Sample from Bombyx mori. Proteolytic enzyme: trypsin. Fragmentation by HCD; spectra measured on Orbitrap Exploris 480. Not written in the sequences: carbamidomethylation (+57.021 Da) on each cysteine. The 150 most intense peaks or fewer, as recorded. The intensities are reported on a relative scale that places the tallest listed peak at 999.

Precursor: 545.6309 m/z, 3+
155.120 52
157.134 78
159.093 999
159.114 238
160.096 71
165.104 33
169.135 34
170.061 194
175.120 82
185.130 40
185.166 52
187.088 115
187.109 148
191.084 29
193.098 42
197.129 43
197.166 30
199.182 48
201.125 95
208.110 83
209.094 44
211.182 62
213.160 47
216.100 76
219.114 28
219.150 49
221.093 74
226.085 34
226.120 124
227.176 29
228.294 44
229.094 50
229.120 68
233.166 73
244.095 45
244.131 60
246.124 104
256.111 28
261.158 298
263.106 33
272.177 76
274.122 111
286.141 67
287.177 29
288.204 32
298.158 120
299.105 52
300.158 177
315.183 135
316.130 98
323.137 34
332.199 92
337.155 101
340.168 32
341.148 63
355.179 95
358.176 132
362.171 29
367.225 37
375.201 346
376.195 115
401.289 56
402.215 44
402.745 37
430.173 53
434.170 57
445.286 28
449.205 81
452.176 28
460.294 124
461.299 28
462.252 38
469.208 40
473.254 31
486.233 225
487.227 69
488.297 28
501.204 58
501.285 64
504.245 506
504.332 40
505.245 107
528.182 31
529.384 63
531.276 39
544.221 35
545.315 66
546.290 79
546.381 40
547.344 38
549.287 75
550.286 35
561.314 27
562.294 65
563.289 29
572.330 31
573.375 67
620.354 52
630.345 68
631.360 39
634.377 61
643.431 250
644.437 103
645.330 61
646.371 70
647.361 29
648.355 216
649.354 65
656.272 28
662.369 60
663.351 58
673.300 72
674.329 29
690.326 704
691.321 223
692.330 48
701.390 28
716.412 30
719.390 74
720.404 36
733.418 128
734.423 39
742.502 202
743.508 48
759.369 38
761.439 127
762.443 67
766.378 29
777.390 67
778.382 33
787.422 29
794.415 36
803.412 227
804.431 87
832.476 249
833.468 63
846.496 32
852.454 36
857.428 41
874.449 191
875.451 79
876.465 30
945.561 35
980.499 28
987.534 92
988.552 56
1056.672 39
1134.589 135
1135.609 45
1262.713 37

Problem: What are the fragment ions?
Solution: 157.134 = internal IA-CO, 159.093 = imm. W, 159.114 = a2, 160.096 = imm. W 13C, 185.130 = internal IA, 187.109 = b2, 216.100 = internal EN-CO, 226.085 = internal EN-H2O, 229.094 = internal NN, 244.095 = internal EN, 244.131 = y2-NH3, 246.124 = internal SW-CO, 256.111 = internal SW-H2O, 261.158 = y2, 274.122 = internal SW, 315.183 = internal WK, 316.130 = internal WE, 332.199 = internal FIA, 337.155 = y5-NH3++, 355.179 = b3-H2O, 358.176 = y3-NH3, 375.201 = y3, 402.215 = internal SWK, 430.173 = internal WEN, 445.286 = internal FIAL, 460.294 = internal KFIA, 461.299 = internal KFIA 13C, 462.252 = internal WKF, 486.233 = y4-H2O, 501.285 = b4, 504.245 = y4, 505.245 = y4 13C, 544.221 = internal WENN, 549.287 = internal SWKF, 550.286 = internal SWKF 13C, 630.345 = b5-H2O, 648.355 = b5, 649.354 = b5 13C, 673.300 = y5-NH3, 690.326 = y5, 761.439 = b6, 762.443 = b6 13C, 803.412 = y6, 832.476 = b7, 857.428 = y7-NH3, 874.449 = y7, 875.451 = y7 13C, 945.561 = b8, 987.534 = y8

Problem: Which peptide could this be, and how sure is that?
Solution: VSWKFIALWENNK
Assignment confidence: firm

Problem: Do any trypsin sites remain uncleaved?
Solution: It contains 1, located after K4.

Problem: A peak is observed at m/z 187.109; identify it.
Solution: The peak at m/z 187.109 is assigned to b2, which represents the first 2 residues (VS), charge 1+.